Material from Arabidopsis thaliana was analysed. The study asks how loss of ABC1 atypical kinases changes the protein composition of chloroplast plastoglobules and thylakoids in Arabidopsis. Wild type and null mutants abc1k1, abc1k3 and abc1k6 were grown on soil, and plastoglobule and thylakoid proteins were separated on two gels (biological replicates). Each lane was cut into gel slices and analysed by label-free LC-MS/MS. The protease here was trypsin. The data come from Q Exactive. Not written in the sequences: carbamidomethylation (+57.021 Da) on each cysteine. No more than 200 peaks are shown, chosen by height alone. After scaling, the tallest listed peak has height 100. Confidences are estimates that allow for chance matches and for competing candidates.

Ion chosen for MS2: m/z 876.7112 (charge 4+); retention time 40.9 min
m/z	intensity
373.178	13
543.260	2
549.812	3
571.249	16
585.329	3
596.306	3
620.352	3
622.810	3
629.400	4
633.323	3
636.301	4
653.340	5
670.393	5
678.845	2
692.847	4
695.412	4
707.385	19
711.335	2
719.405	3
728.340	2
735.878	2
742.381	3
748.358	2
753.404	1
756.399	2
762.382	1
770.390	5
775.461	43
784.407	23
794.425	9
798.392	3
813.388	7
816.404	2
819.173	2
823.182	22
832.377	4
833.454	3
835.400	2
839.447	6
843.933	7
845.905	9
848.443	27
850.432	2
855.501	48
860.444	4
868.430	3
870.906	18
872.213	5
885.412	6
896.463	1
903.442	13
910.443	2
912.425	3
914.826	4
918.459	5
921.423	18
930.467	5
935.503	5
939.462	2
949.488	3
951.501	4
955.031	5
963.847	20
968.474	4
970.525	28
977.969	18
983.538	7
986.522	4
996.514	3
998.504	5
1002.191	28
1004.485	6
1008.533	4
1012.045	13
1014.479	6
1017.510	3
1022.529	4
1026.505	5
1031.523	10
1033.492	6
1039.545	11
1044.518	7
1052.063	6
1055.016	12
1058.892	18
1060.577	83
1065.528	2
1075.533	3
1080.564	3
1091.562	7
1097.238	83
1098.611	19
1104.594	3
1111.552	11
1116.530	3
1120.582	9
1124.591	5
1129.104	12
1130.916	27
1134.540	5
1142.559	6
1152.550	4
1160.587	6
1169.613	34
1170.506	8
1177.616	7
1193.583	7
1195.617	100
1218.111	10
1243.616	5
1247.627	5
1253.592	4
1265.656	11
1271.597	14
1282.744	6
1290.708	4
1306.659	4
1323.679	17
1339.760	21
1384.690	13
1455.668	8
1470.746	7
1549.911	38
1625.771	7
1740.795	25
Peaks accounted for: y6 (629.400), y8 +PE (855.501), y9 +D (970.525), y10 +K (1098.611), y10 2+ (549.812), y11 2+ +A (585.329), y12 +L (1282.744), y13 +G (1339.760), y13 2+ (670.393), y15 +PL (1549.911), y15 2+ (775.461), y18 2+ +PFD (955.031), y19 2+ +G (983.538), y20 2+ +G (1012.045), y21 2+ +P (1060.577), y21 3+ (707.385), y22 2+ +H (1129.104), y24 3+ +KL (833.454), y26 3+ +ED (914.826), y27 3+ +F (963.847), y28 3+ +D (1002.191), y30 3+ +GL (1058.892), y30 4+ (794.425), y31 3+ +N[+0.9840] (1097.238), y31 4+ (823.182), y32 3+ +T (1130.916), y32 4+ (848.443), b7 (762.382), b10 +EDK (1134.540), b11 +L (1247.627), b12 +H (1384.690), b12 2+ (692.847), b15 2+ +PGG (798.392), b18 2+ +PFD (977.969), b19 2+ +P (1026.505), b21 2+ +LG (1111.552), b30 3+ (1044.518), y21-NH3 2+ (1052.063), y22-NH3 2+ (1120.582), b10-H2O (1116.530), b19-H2O 2+ (1017.510), precursor-H2O 4+ (872.213), int. PEQGAL (596.306)
Call: ITN[+0.9840]GLDFEDKLHPGGPFDPLGLAKDPEQGALLK
How sure: 75%
Precursor neutral mass: 3502.816 Da